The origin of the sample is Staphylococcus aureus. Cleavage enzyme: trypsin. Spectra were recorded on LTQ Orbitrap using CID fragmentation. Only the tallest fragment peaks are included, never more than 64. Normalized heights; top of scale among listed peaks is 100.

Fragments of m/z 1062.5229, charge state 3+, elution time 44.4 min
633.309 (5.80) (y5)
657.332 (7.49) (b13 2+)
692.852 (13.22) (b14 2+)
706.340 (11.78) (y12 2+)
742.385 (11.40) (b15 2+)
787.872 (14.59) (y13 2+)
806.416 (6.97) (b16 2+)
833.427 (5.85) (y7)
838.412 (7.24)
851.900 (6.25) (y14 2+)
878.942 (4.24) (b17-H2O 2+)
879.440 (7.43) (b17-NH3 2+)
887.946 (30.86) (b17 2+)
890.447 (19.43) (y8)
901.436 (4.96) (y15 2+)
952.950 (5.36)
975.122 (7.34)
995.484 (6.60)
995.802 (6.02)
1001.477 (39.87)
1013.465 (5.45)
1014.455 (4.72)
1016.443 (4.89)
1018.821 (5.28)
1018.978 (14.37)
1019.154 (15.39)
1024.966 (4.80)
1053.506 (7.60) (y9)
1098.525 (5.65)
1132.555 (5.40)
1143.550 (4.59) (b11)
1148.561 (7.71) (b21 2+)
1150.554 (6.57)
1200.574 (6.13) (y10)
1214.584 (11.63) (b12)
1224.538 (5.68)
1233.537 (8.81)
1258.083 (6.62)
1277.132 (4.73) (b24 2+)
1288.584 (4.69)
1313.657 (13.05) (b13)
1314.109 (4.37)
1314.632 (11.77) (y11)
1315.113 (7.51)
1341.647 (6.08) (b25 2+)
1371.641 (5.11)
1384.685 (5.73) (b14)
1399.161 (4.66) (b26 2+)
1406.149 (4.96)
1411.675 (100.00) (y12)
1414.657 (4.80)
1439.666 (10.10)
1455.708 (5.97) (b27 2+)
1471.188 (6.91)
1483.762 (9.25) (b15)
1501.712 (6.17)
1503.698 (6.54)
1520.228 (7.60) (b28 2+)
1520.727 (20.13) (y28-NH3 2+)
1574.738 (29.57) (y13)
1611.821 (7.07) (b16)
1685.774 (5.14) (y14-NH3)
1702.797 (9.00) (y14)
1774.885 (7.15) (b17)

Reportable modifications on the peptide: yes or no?
No modification to report.

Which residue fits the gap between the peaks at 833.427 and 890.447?
Delta = 57.020; match: glycine (G) (residue mass 57.021).

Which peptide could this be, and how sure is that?
  KLEAAVDDETAAVAVQYPNFYGSIEDLEK [0.99]

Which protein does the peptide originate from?
Probable glycine dehydrogenase (decarboxylating) subunit 1 (gcvPA, P64217), residues 198 to 226.

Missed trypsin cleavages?
1, after K1.

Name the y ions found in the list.
y5, y7, y8, y9, y10, y11, y12, y13, y14 and y15.

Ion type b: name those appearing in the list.
b11, b12, b13, b14, b15, b16, b17, b21, b24, b25, b26, b27 and b28.